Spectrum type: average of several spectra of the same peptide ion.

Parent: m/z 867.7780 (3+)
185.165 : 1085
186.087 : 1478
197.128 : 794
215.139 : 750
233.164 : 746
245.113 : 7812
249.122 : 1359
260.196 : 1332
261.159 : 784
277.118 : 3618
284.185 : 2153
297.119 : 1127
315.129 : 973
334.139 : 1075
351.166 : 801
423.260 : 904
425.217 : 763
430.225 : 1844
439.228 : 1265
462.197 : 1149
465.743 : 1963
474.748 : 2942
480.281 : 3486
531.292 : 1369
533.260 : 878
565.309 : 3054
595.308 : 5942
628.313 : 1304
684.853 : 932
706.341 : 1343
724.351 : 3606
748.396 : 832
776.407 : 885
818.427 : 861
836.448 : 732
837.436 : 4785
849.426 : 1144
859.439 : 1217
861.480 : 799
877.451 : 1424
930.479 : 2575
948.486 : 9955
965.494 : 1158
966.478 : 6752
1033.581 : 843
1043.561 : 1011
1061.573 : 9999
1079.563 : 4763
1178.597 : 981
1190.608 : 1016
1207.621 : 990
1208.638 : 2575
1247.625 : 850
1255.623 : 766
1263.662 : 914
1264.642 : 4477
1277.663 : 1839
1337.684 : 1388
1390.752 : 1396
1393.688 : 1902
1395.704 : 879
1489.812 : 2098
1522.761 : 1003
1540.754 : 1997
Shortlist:
1. VAIGHSPNTAIFEGQLELEN[+0.9840]GYIK, 99%
Modified residues: deamidation on N20; Theoretical neutral mass: 2600.3122 Da; Bond coverage: 16 of 23; Protein: Thioredoxin reductase (trxB, P0A9P4); Location: 242-265
Marked peaks:
int. GQ 186.087
int. IF-CO 233.164
int. FE-CO 249.122
y2 260.196
int. IF 261.159
int. FE 277.118
int. EGQ-H2O 297.119
int. EGQ 315.129
int. FEG 334.139
y3 423.260
b9-H2O 2+ 430.225
b9 2+ 439.228
int. FEGQ 462.197
b10-H2O 2+ 465.743
b10 2+ 474.748
y4 480.281
b11 2+ 531.292
b6 565.309
y5 595.308
y6-H2O 706.341
y6 724.351
b8 776.407
b16 2+ 818.427
y7 837.436
b9-H2O 859.439
b9 877.451
b10-H2O 930.479
b10 948.486
y8 966.478
a11 1033.581
b11-H2O 1043.561
b11 1061.573
y9 1079.563
y10 1207.621
b12 1208.638
y11-NH3 1247.625
y11 1264.642
b13 1337.684
y12 1393.688
b15 1522.761
y13 1540.754

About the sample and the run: The sample was taken from Escherichia coli. Fragmentation | HCD.